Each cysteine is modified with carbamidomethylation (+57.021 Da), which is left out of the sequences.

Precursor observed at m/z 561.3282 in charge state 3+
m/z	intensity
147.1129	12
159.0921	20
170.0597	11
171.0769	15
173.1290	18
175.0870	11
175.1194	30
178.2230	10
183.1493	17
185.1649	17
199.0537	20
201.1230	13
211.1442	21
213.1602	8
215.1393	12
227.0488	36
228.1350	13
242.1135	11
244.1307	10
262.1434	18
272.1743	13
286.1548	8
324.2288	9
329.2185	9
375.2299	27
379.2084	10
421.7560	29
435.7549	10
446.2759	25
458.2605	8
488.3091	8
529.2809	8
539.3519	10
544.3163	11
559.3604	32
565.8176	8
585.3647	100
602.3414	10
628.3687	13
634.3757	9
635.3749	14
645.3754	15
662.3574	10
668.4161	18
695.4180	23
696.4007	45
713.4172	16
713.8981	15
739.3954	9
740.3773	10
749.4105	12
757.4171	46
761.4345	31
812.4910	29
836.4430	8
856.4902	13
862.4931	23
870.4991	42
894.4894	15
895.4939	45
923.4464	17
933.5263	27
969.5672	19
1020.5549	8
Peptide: KKELEEIVQPIIS[Formyl]K (0.90)
PTMs: formylation on S13 | Precursor error: -2.0 ppm | Matched intensity: 40% | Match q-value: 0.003 | Species: Homo sapiens | Order not shown by the fragments: K1-E5
Assignments:
147.11: y1
244.13: y2-18
262.14: y2
324.23: int(PII)
375.23: y3
379.21: b6^2
435.75: b7^2
488.31: y4
585.36: y5
628.37: b5
645.38: b11-18^2
695.42: y6-18
696.40: y6-17
713.42: y6
739.40: b6-18
740.38: b6-17
757.42: b6
812.49: y7
870.50: b7
969.57: b8

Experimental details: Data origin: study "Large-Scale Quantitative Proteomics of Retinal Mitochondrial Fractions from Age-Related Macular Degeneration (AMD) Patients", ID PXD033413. Origin (species): Homo sapiens. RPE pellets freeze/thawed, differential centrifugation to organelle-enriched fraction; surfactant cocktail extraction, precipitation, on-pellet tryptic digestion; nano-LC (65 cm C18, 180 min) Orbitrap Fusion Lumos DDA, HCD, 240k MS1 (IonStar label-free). Sample details: material: retinal pigment epithelium, organelle-enriched fraction; clinical group: no AMD (Minnesota Grading System stage 1). The protease used was trypsin. Acquisition instrument: Orbitrap Fusion Lumos.